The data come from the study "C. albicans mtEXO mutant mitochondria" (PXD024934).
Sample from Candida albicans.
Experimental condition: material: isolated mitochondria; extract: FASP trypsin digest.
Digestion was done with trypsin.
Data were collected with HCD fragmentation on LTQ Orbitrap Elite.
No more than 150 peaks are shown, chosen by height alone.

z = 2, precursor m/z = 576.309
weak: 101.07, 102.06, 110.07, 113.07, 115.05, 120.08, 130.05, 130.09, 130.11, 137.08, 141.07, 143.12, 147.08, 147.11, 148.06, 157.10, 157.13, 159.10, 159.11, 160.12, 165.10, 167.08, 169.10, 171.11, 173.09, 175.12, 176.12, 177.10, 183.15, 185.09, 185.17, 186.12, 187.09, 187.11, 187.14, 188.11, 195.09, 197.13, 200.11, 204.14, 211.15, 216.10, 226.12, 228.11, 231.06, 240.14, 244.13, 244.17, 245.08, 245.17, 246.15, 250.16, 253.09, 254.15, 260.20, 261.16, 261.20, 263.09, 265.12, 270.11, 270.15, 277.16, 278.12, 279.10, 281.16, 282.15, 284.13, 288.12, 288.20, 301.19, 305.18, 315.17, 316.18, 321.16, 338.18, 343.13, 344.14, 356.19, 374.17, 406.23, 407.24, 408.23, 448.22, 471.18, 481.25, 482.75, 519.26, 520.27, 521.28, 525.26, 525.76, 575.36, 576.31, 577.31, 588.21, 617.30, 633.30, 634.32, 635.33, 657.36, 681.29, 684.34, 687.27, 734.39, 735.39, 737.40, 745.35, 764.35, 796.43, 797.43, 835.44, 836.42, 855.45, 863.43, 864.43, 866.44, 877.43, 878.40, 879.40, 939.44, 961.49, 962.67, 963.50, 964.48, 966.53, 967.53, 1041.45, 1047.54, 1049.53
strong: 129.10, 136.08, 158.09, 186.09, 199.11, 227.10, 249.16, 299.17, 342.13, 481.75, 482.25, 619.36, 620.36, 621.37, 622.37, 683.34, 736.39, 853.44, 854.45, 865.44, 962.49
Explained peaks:
- y1-H2O, 129.10
- y1-NH3, 130.09
- y1-H2O 13C, 130.11
- immonium Y, 136.08
- immonium Y 13C, 137.08
- y1, 147.11
- a2, 158.09
- a2 13C, 159.10
- b2, 186.09
- y2-H2O, 186.12
- b2 13C, 187.09
- y2-NH3, 187.11
- y2-NH3 13C, 188.11
- y2, 204.14
- b3-H2O, 281.16
- b3-NH3, 282.15
- b3, 299.17
- y3, 305.18
- b4-H2O, 338.18
- b4, 356.19
- NTTG internal, 374.17
- y4, 406.23
- y4 13C, 407.24
- GLYN internal, 448.22
- y5, 520.27
- y5 13C, 521.28
- parent++, 576.31
- y6, 683.34
- y6 13C, 684.34
- y7, 796.43
- y7 13C, 797.43
- y8-H2O, 835.44
- y8-NH3, 836.42
- y8, 853.44
- y8 13C, 854.45
- y8 13C2, 855.45
- y9, 966.53
- y9 13C, 967.53
Ranking: {"NALGLYNTTGK": "confident"}
Mods: none
Chemical formula: C50H82N14O17
Intensity explained: 34%
Stretches of unproven order: N1-A2